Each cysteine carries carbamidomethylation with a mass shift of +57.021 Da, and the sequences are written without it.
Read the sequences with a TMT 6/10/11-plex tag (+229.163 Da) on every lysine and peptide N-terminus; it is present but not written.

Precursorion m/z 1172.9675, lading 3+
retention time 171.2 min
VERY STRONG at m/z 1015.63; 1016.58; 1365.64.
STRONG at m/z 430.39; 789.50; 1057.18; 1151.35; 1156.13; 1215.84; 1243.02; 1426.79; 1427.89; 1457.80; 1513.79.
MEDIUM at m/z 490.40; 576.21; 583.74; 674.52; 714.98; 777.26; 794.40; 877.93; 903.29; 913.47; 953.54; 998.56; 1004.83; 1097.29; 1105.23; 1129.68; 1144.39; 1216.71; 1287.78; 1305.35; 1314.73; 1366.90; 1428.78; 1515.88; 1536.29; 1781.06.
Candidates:
1. TVPPAVTGITFLSGGQSEEEASINLN[+0.9840]AINK: leaning, 70%
2. TVPPAVTGITFLSGGQSEEEASIN[+0.9840]LNAINK: doubtful, 15%
Protein's organism: Homo sapiens
Fragment ions (first sequence): 430.39 [b2], 490.40 [y2], 674.52 [y4], 789.50 [y5], 794.40 [b6], 913.47 [b17-H2O++ or b17-NH3++], 998.56 [y7-H2O], 1016.58 [y7], 1129.68 [y8], 1151.35 [b21++], 1216.71 [y9], 1287.78 [y10], 1426.79 [b12], 1427.89 [b12 isotope], 1457.80 [b27++], 1513.79 [b13]

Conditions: The origin of the sample is Homo sapiens. Sample details: fraction: 17. Protein cleavage by trypsin. The measurements used Orbitrap Fusion Lumos as the mass spectrometer and CID for fragmentation. Fragment m/z values are accurate only to about 0.5.